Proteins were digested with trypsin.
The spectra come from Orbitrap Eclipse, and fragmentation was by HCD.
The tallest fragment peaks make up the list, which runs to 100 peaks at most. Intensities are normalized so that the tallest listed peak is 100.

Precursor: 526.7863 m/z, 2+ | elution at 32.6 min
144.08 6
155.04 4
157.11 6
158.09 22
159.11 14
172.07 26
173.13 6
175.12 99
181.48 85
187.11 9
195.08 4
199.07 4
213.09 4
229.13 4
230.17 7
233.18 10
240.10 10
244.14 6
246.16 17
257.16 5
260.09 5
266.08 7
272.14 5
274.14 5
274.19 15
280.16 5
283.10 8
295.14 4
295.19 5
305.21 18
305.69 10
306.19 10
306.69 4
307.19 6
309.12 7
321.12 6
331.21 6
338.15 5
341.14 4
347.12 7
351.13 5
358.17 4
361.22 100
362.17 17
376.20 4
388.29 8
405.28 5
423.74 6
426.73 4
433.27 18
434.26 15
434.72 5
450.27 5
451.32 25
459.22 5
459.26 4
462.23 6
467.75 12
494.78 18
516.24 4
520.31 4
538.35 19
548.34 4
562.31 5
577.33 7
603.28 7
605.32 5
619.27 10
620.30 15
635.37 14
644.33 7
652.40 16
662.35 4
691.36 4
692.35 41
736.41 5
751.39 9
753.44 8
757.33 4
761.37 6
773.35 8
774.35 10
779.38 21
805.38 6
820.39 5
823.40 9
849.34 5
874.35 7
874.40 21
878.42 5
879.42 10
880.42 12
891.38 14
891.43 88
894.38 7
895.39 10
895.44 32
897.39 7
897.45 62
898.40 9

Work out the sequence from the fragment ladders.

Taking the precursor at m/z 526.7863 with its charge of 2+, we get a neutral mass of 1051.558 Da.

y series from the C-terminal end, starting value H2O + H+ (19.018):
y1 175.12: +156.10 = R
y2 274.19: +99.07 = V
y3 361.22: +87.03 = S
y? 620.30: +259.08 = a gap that fits C(+57.02) + V, or M + Q (order open)
Final y -> MH+: 432.27 = Q with the terminal +304.21

From the N-terminus, the b series, with one proton (1.007) as its origin:
b1 433.27: +432.26 = Q with the terminal +304.21
b2 520.31: +87.04 = S
b3 577.33: +57.02 = G
b4 692.35: +115.02 = D
b5 779.38: +87.03 = S
Delta (MH+ - H2O - last b): 255.17 = a gap that fits R + V (order open)

Calculated mass 1051.558 Da; matched peptide [TMTpro]-QSGDSVR.

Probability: 98%
Ion assignments: 361.22: y3, 175.12: y1, 692.35: b4, 158.09: y1-NH3, 779.38: b5, 305.21: intact tag, 433.27: b1, 620.30: y6, 274.19: y2, 751.39: a5, 347.12: internal SGDS, 577.33: b3, 603.28: y6-NH3, 157.11: y1-H2O, 761.37: b5-H2O, 405.28: a1, 260.09: internal SGD, 459.22: y4-NH3, 257.16: y2-NH3, 520.31: b2, 516.24: y5-NH3